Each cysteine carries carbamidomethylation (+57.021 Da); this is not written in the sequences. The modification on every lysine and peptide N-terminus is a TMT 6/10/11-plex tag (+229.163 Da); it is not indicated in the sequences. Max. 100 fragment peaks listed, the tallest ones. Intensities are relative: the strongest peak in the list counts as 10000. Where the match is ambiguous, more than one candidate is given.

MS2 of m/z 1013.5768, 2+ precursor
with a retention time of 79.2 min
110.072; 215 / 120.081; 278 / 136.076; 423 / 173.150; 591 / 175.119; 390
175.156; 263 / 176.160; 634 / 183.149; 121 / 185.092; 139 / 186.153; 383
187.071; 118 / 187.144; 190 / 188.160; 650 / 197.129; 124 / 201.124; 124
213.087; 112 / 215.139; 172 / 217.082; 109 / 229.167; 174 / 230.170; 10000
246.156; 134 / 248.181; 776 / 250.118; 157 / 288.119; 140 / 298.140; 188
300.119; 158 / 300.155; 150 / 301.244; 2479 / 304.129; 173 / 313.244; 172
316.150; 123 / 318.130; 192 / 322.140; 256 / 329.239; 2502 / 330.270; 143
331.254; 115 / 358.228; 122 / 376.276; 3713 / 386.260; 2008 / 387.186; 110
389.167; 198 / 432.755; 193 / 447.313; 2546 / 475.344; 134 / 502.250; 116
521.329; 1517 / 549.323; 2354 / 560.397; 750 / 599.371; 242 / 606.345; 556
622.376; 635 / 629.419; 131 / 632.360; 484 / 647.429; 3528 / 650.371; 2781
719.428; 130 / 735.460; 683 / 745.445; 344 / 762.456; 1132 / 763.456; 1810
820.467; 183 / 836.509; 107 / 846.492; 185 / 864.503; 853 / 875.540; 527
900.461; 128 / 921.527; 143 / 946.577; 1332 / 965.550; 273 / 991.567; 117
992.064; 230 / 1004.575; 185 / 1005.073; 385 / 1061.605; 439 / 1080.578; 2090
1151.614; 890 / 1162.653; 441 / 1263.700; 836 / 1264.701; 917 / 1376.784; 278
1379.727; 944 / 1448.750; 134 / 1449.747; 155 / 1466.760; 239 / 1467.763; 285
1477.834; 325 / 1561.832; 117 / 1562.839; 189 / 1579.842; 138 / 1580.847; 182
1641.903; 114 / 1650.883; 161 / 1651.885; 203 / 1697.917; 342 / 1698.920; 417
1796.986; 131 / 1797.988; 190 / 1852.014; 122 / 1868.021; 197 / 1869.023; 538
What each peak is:
376.276,y1+ +K
447.313,y2+ +A
560.397,y3+ +L
647.429,y4+ +S
762.456,y5+ +D
875.540,y6+ +I
946.577,y7+ +A
1061.605,y8+ +D
1162.653,y9+ +T
1263.700,y10+ +T
1376.784,y11+ +I
1477.834,y12+ +T
1697.917,y14+ +GY
329.239,b1+ +V
386.260,b2+ +G
549.323,b3+ +Y
650.371,b4+ +T
763.456,b5+ +I
864.503,b6+ +T
965.550,b7+ +T
1080.578,b8+ +D
1151.614,b9+ +A
1264.701,b10+ +I
1379.727,b11+ +D
1466.760,b12+ +S
1579.842,b13+ +L
1650.883,b14+ +A
629.419,y4-H2O+
745.445,b5-H2O+
846.492,b6-H2O+
1448.750,b12-H2O+
1561.832,b13-H2O+
301.244,a1+
521.329,a3+
622.376,a4+
735.460,a5+
836.509,a6+
1004.575,p-H2O++
1005.073,p-NH3++
187.071,internal DA
187.144,internal TI-CO
197.129,internal TI-H2O
201.124,internal SL
215.139,internal TI
217.082,internal TD
288.119,internal TDA
298.140,internal IDS-H2O
300.119,internal TTD-H2O
300.155,internal DAI
304.129,internal GYT-H2O
316.150,internal IDS
318.130,internal TTD
322.140,internal GYT
387.186,internal AIDS
389.167,internal TTDA
136.076,immonium Y
230.170,tag ion
1449.747,b12-H2O+ isotope
1467.763,b12+ isotope
1562.839,b13-H2O+ isotope
1580.847,b13+ isotope
1651.885,b14+ isotope
1698.920,y14+ isotope
Proposed sequence: VGYTITTDAIDSLAK - 99%
Formula: C85[13C]8H154N18[15N]2O29 | Share of listed intensity explained: 85% | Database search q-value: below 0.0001 | Residues whose order the peaks leave open: none

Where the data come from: Organism(s): Synechococcus elongatus PCC 7942 = FACHB-805. Conditions of this sample: strain: PCC 7942. Digested with trypsin. Data acquired on Q Exactive HF.